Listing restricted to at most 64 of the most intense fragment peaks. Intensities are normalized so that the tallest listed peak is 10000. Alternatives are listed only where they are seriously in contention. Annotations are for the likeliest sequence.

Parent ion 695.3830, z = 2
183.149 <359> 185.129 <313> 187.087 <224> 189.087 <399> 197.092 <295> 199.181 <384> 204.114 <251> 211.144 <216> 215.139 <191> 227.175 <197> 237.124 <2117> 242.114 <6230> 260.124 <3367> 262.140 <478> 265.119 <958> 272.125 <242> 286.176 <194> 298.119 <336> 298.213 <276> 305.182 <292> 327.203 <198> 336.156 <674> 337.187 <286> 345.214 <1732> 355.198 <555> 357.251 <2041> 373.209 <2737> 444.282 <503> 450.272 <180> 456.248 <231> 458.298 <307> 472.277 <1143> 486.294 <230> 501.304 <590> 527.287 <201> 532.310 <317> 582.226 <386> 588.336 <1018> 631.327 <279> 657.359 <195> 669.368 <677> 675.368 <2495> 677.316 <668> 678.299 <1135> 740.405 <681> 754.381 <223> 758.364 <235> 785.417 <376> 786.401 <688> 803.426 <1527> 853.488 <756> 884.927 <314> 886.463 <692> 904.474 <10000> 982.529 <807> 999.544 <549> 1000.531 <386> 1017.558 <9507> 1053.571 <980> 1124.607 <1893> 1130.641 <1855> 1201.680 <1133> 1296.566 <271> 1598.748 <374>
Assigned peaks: 904.474 -> y9, 1017.558 -> y10, 242.114 -> b3-H2O, 260.124 -> b3, 373.209 -> b4, 675.368 -> y7, 357.251 -> y3, 1130.641 -> y11, 345.214 -> a4, 803.426 -> y8, 1201.680 -> y12, 588.336 -> y6, 886.463 -> y9-H2O, 786.401 -> y8-NH3, 501.304 -> y5, 355.198 -> b4-H2O, 999.544 -> y10-H2O, 444.282 -> y4, 189.087 -> b2, 1000.531 -> y10-NH3, 199.181 -> int(II-CO), 183.149 -> int(PI-CO), 185.129 -> int(AI), 458.298 -> a5, 298.213 -> int(AII), 486.294 -> b5, 211.144 -> int(PI), 227.175 -> int(II), 657.359 -> y7-H2O, 286.176 -> int(TAI), 215.139 -> int(IT)
Putative IDs:
#1 STAIITQSSGSPIK, probability 0.99
Modified residues: none; Calculated mass: 1388.7511 Da; Precursor error: +0.2 ppm; Matched intensity: 73%; Cleavages seen: 10 of 13

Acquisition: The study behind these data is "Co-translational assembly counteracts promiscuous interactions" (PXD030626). The material is from Saccharomyces cerevisiae. The sample: material: affinity pull-down eluate. Peptides were generated by digestion with trypsin. Spectra were acquired on Orbitrap Fusion Lumos. Note that fragments of known charge are reported as if singly charged.